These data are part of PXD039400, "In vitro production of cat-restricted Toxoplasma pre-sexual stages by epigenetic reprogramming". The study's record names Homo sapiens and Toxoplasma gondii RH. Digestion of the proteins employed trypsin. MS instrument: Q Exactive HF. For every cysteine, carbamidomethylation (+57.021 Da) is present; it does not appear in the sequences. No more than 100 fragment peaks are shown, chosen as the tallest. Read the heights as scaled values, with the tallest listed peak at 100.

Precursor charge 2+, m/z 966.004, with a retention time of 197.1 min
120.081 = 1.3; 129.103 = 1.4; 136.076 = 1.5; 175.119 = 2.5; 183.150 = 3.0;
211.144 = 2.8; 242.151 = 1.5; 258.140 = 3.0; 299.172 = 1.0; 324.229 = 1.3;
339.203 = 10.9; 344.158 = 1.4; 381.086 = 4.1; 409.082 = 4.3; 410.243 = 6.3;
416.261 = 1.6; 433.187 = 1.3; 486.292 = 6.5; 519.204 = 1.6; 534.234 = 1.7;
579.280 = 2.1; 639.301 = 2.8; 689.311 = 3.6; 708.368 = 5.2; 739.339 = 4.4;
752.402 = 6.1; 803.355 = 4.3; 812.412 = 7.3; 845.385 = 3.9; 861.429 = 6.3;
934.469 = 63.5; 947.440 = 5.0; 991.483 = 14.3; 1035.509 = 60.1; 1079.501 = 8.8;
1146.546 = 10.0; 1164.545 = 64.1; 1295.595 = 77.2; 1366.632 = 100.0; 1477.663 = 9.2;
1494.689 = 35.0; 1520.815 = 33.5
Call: LLPLQAMETPEYEQLR
Assignment confidence: confident, 99%
PTMs: none
Calculated mass: 1929.9870 Da
Share of listed intensity explained: 79%
Bonds covered: 10 of 15
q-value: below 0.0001
From protein: Rhoptry protein ROP2A (BN1205_030050, B9QMZ2)
Precursor neutral mass: 1929.993 Da
Order not fixed by the main ion series: L1-P3, P10-E11, Y12-E13, Q14-L15
Explained peaks:
175.119: y1
416.261: y3
708.368: y5
934.469: y7
1035.509: y8
1164.545: y9
1295.595: y10
1366.632: y11
1494.689: y12
324.229: b3
1146.546: y9-H2O
639.301: y10-H2O++
1477.663: y12-NH3
739.339: y12-NH3++
183.150: int(LP-CO)
211.144: int(LP)
242.151: int(LQ)
339.203: int(PLQ)
410.243: int(PLQA)
136.076: Y immonium